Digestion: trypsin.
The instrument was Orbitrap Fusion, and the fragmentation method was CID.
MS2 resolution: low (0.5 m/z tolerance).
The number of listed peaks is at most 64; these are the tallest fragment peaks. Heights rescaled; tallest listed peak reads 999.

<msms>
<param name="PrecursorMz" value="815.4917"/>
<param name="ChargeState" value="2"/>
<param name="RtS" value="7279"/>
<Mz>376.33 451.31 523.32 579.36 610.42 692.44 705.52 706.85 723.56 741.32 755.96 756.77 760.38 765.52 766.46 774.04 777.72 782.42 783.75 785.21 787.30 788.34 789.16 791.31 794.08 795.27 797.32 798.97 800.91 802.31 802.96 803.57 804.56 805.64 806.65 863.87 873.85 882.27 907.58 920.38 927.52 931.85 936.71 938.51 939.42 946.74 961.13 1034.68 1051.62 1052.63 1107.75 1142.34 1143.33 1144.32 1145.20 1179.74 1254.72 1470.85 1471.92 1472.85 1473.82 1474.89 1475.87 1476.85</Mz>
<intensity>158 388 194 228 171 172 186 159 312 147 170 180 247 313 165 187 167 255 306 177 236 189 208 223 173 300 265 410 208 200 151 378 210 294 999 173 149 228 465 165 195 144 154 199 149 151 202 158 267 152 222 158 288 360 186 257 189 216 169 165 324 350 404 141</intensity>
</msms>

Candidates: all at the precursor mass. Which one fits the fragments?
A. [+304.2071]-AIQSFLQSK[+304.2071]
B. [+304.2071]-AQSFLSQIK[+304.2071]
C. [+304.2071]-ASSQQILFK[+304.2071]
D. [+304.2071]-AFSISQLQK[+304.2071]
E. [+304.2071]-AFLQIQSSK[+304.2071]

The answer is [+304.2071]-AFSISQLQK[+304.2071], option D.

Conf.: 0.99
Peak labels: [(376.33, "b1+"), (451.31, "y1+"), (523.32, "b2+"), (579.36, "y2+"), (610.42, "b3+"), (692.44, "y3+"), (705.52, "b4-H2O+"), (723.56, "b4+"), (803.57, "y4-NH3+"), (804.56, "y4-NH3+ 13C"), (806.65, "parent-H2O++"), (907.58, "y5+"), (938.51, "b6+"), (939.42, "b6+ 13C"), (1034.68, "b7-NH3+"), (1051.62, "b7+"), (1052.63, "b7+ 13C"), (1107.75, "y7+"), (1179.74, "b8+"), (1254.72, "y8+")]